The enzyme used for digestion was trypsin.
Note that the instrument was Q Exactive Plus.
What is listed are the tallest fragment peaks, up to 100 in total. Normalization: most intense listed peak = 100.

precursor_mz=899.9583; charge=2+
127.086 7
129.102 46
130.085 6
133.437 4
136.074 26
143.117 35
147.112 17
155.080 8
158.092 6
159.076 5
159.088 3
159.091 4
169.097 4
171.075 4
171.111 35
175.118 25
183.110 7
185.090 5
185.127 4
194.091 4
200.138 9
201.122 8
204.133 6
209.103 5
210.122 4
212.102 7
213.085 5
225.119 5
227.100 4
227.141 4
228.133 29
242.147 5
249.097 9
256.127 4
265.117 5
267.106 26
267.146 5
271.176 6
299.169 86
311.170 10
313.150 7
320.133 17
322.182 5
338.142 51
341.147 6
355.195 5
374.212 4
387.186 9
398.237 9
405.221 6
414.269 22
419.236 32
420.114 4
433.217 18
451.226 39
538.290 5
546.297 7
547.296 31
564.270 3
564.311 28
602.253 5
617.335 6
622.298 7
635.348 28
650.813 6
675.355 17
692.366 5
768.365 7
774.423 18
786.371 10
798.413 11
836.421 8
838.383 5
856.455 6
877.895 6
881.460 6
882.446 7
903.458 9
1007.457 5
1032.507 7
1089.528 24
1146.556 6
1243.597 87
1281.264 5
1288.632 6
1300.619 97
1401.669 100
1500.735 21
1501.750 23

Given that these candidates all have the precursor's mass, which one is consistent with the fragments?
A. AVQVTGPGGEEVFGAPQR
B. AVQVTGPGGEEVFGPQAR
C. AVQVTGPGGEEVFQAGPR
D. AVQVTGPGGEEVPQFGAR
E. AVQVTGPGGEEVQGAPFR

E; AVQVTGPGGEEVQGAPFR.

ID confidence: 0.99
Matched peaks: 127.086 int. GP-CO, 143.117 a(2)+, 155.080 int. GP, 158.092 y(1)-NH3+, 159.076 int. TG, 169.097 int. AP, 171.111 b(2)+, 175.118 y(1)+, 183.110 int. VT-H2O, 200.138 int. VQ-CO, 201.122 int. VT, 212.102 int. GPG, 228.133 int. VQ, 256.127 int. TGP, 271.176 a(3)+, 299.169 b(3)+, 313.150 int. TGPG, 322.182 y(2)+, 355.195 int. VTGP, 398.237 b(4)+, 419.236 y(3)+, 538.290 b(6)-H2O+, 547.296 y(5)+, 622.298 y(12)++, 635.348 b(7)-H2O+, 650.813 y(13)++, 675.355 y(6)+, 692.366 b(8)-H2O+, 774.423 y(7)+, 903.458 y(8)+, 1032.507 y(9)+, 1089.528 y(10)+, 1146.556 y(11)+, 1243.597 y(12)+, 1300.619 y(13)+, 1401.669 y(14)+, 1500.735 y(15)+, 1501.750 y(15)+ M+1